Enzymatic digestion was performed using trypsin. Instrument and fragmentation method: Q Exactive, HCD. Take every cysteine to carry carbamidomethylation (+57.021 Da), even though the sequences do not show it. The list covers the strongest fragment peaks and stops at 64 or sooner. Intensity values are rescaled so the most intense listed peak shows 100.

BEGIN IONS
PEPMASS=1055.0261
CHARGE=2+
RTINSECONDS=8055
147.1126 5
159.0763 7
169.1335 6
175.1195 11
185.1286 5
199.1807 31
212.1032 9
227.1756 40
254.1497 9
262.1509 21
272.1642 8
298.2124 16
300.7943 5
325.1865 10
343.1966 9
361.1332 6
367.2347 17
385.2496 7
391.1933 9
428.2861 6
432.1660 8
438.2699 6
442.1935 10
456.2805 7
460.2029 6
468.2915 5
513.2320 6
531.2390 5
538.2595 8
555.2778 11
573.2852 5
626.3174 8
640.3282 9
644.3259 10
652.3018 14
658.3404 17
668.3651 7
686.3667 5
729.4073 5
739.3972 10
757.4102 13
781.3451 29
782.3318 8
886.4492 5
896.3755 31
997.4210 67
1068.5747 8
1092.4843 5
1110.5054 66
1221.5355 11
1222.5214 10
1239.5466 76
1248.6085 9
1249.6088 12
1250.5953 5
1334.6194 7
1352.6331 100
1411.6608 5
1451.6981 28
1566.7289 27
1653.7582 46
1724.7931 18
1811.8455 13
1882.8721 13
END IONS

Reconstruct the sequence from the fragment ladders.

Since the precursor at m/z 1055.0261 has charge 2+, its neutral mass is 2108.038 Da.

The y series is read from the C-terminus and starts from water plus a proton (19.018):
y1 175.1195: +156.1017 = R
y2 262.1509: +87.0314 = S
y3 391.1933: +129.0424 = E
y4 538.2595: +147.0662 = F
y5 652.3018: +114.0423 = N
y6 781.3451: +129.0433 = E
y7 896.3755: +115.0304 = D
y8 997.4210: +101.0455 = T
y9 1110.5054: +113.0844 = L/I
y10 1239.5466: +129.0412 = E
y11 1352.6331: +113.0865 = L/I
y12 1451.6981: +99.0650 = V
y13 1566.7289: +115.0308 = D
y14 1653.7582: +87.0293 = S
y15 1724.7931: +71.0349 = A
y17 1882.8721: +158.0790 = a mass that would fit A + S, or G + T
Remainder from the last y ion to MH+: 226.17 = possibly L/I + L/I

b ions, from the N-terminus, starting at a proton (1.007):
b2 227.1756: +226.1683 = possibly L/I + L/I
b3 298.2124: +71.0368 = A
b4 385.2496: +87.0372 = S
b5 456.2805: +71.0309 = A
b7 658.3404: +202.0599 = a mass that would fit A + M, or D + S
b8 757.4102: +99.0698 = V

Combined: {226.1683}ASASDVLELTDENFESR. These steps give only the mass of each gap. L is written for L/I.

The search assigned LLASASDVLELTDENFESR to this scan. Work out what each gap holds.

LL weighs 226.168, for the gap of 226.1683.
Peptide mass: 2108.027 Da (calculated).

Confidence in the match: very high, 99%
Matched peaks:
* 1352.6331 = y11
* 1239.5466 = y10
* 997.4210 = y8
* 1110.5054 = y9
* 1653.7582 = y14
* 227.1756 = b2
* 896.3755 = y7
* 199.1807 = a2
* 781.3451 = y6
* 1451.6981 = y12
* 1566.7289 = y13
* 262.1509 = y2
* 1724.7931 = y15
* 367.2347 = b4-H2O
* 658.3404 = b7
* 298.2124 = b3
* 652.3018 = y5
* 1882.8721 = y17
* 757.4102 = b8
* 1811.8455 = y16
* 1221.5355 = y10-H2O
* 175.1195 = y1
* 739.3972 = b8-H2O
* 1222.5214 = y10-NH3
* 343.1966 = internal-LASA
* 391.1933 = y3
* 640.3282 = b7-H2O
* 538.2595 = y4
* 385.2496 = b4
* 159.0763 = internal-AS
* 456.2805 = b5
* 1334.6194 = y11-H2O
* 361.1332 = internal-SASD
* 428.2861 = a5
* 438.2699 = b5-H2O
* 185.1286 = internal-LA
* 1092.4843 = y9-H2O